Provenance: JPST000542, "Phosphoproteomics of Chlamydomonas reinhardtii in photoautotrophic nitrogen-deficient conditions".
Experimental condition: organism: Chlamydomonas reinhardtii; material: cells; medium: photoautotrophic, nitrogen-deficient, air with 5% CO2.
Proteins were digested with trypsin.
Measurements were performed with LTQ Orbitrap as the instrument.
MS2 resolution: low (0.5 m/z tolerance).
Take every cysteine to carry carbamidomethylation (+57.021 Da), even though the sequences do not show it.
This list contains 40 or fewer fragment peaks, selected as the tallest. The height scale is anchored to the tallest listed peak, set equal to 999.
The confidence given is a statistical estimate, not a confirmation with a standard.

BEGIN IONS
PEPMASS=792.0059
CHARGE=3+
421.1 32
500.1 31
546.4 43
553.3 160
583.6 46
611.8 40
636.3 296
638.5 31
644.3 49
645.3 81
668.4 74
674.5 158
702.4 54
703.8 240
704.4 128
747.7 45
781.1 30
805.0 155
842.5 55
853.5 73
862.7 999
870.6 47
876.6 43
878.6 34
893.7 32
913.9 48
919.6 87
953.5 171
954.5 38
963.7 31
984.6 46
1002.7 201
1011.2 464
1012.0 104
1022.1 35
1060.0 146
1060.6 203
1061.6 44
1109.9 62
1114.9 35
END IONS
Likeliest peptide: GVVDS(ph)LDDSPSTSASTSTSHSTR
Match confidence: 80%
Other possibilities: GVVDSLDDS(ph)PSTSASTSTSHSTR (15%)
Localization is not certain.
Measured neutral mass: 2372.996 Da
Interpreted peaks for the first candidate: 500.1 [y4] | 876.6 [y8] | 611.8 [y12^2] | 703.8 [y14^2] | 805.0 [y16^2] | 862.7 [y17^2] | 1002.7 [y19^2] | 1060.0 [y20^2] | 953.5 [y19-H3PO4^2] | 636.3 [y19-H3PO4^3] | 1011.2 [y20-H3PO4^2] | 674.5 [y20-H3PO4^3] | 553.3 [b6-H3PO4] | 668.4 [b7-H3PO4]